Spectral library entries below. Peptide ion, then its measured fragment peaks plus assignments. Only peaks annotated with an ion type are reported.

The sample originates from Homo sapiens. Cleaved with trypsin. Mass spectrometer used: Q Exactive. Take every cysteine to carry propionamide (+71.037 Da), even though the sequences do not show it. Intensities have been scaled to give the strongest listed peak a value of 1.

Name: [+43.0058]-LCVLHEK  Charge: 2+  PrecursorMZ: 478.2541
72.081(0.17) = Imm-V
84.044(0.04) = Imm-E-H2O
84.081(0.13) = Imm-K-NH3
86.097(1.00) = Imm-L/I
102.055(0.05) = Imm-E
110.071(0.13) = Imm-H
129.102(0.46) = a1
130.086(0.07) = y1-NH3
147.112(0.11) = y1
157.097(0.10) = b1
251.149(0.05) = internal-LH
258.143(0.07) = y2-H2O
267.108(0.05) = internal-HE
276.155(0.07) = y2
331.142(0.04) = b2
350.217(0.04) = internal-VLH
413.213(0.13) = y3
526.296(0.13) = y4
625.366(0.14) = y5
799.410(0.17) = y6
Probability correct: 90%

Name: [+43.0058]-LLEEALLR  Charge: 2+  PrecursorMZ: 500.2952
86.097(1.00) = Imm-L/I
102.055(0.04) = Imm-E
129.102(0.61) = a1
157.097(0.50) = b1
175.119(0.14) = y1
199.180(0.22) = internal-LL-CO
215.139(0.06) = internal-LE-CO
227.175(0.07) = internal-LL
243.134(0.07) = internal-LE
270.181(0.12) = b2
288.204(0.18) = y2
399.218(0.01) = b3
401.286(0.06) = y3
443.212(0.01) = internal-LEEA
472.324(0.16) = y4
601.364(0.25) = y5
712.399(0.04) = b6
730.412(0.31) = y6
843.491(0.07) = y7
Probability correct: 90%